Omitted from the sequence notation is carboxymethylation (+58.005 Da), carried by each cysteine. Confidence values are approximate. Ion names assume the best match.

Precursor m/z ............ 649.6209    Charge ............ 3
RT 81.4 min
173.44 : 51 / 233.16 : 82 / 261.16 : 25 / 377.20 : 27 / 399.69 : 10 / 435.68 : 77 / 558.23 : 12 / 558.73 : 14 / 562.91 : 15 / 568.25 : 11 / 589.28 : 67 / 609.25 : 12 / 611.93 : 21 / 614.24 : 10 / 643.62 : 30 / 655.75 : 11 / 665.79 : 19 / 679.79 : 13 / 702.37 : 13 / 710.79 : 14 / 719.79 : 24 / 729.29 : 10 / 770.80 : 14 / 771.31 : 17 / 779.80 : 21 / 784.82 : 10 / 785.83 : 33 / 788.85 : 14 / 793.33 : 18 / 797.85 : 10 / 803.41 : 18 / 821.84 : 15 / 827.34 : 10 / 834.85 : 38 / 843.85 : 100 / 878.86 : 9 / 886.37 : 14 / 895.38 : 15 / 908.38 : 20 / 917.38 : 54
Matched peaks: {"377.20": "y3 +TEK", "589.28": "y5 +PD", "702.37": "y6 +L", "803.41": "y7 +T", "719.79": "y12^2", "793.33": "y13^2 +F", "843.85": "y14^2 +T", "562.91": "y14^3", "917.38": "y15^2 +F", "611.93": "y15^3", "261.16": "b2 +LF", "435.68": "b7^2", "679.79": "b11^2", "785.83": "b13^2 +PD", "710.79": "y12-H2O^2", "784.82": "y13-NH3^2", "834.85": "y14-H2O^2", "908.38": "y15-H2O^2", "614.24": "b10-H2O^2", "827.34": "b14-H2O^2", "233.16": "a2", "643.62": "p-H2O^3"}
Candidate: LFTFHADICTLPDTEK plus a calcium ion in place of two protons (+37.947 Da), site not determined (90%)
From protein: Albumin (ALB, P02769) | Observed mass: 1945.841 Da

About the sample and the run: Species sampled: Homo sapiens. Enzymatic digestion was performed using trypsin. Spectrometer: Orbitrap Fusion.